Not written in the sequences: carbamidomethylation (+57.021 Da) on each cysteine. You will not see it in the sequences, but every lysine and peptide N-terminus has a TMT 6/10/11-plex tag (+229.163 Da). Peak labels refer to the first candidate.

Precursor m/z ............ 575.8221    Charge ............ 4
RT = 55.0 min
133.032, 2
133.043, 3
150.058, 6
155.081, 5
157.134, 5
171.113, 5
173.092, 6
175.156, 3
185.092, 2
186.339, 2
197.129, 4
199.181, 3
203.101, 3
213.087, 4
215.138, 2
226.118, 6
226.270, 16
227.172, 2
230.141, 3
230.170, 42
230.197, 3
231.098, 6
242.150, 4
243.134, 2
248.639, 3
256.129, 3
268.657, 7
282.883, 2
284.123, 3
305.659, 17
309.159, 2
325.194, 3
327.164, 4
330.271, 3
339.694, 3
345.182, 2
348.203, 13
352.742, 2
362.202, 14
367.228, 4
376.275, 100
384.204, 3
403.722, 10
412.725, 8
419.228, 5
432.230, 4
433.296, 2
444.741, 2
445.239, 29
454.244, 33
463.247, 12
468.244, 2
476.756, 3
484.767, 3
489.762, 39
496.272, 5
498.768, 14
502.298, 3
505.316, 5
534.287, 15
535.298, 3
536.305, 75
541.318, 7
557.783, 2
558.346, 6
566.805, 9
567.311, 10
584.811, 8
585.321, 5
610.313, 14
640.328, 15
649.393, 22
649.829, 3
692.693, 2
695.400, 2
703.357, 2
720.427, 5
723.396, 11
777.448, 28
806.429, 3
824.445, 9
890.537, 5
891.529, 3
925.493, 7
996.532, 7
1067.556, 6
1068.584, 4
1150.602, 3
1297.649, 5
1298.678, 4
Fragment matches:
- y1, 376.275
- y2, 536.305
- y2^2, 268.657
- y3, 649.393
- y3^2, 325.194
- y4, 720.427
- y5, 777.448
- y6, 890.537
- b1, 367.228
- b2, 496.272
- b2^2, 248.639
- b3, 610.313
- b3^2, 305.659
- b4, 723.396
- b4^2, 362.202
- b5, 824.445
- b5^2, 412.725
- b6, 925.493
- b6^2, 463.247
- b7, 996.532
- b7^2, 498.768
- b8, 1067.556
- b8^2, 534.287
- b9^2, 584.811
- b10, 1297.649
- b5-H2O, 806.429
- b5-H2O^2, 403.722
- b6-H2O^2, 454.244
- b7-H2O^2, 489.762
- b9-H2O, 1150.602
- b10-H2O^2, 640.328
- a4, 695.400
- int(TA-H2O), 155.081
- int(IG), 171.113
- int(TA), 173.092
- int(TT-H2O), 185.092
- int(IT-H2O), 197.129
- int(TT), 203.101
- int(TE-H2O), 213.087
- int(IT), 215.138
- int(TE), 231.098
- int(IGA), 242.150
- int(EI), 243.134
- C(cam) immonium, 133.043
- whole tag, 230.170
Putative IDs:
1. HENITTAATEIIGAICK, probability 99%
Chemical formula: C94[13C]8H172N24[15N]2O31S
Calculated monoisotopic mass: 2299.2612 Da
Precursor error: -0.8 ppm
Matched intensity: 74%
Cleavages seen: 16 of 16
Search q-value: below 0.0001
From protein: Small subunit processome component 20 homolog (UTP20, O75691)
Observed mass: 2299.259 Da

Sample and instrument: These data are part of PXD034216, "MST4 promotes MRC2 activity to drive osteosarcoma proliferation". Source species: Homo sapiens. Conditions of this sample: strain: SaOS-2; material: osteosarcoma cells; tmt mix: MST4 overexpression and empty vector control, three replicates each. Digested with trypsin. The instrument in this experiment was Orbitrap Fusion; ions were fragmented by HCD.